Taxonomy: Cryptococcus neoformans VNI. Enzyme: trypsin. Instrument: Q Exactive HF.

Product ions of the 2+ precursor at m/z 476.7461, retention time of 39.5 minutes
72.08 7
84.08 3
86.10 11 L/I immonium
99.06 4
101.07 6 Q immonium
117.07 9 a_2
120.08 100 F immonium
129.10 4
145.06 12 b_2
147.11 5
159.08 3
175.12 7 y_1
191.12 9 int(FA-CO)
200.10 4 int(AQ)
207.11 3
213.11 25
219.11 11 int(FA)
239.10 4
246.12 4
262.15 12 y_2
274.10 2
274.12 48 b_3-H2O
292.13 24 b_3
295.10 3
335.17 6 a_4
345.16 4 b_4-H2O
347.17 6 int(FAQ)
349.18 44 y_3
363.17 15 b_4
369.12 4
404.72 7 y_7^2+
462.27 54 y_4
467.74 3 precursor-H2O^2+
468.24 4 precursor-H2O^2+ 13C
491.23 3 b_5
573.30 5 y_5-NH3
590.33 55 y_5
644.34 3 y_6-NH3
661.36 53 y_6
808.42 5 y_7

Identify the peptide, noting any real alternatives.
{"GSFAQLSSR": "very high, 99%"}

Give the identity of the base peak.
The peak at m/z 120.08 is assigned to F immonium, which represents the immonium ion of phenylalanine.

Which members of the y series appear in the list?
y1, y2, y3, y4, y5, y6 and y7.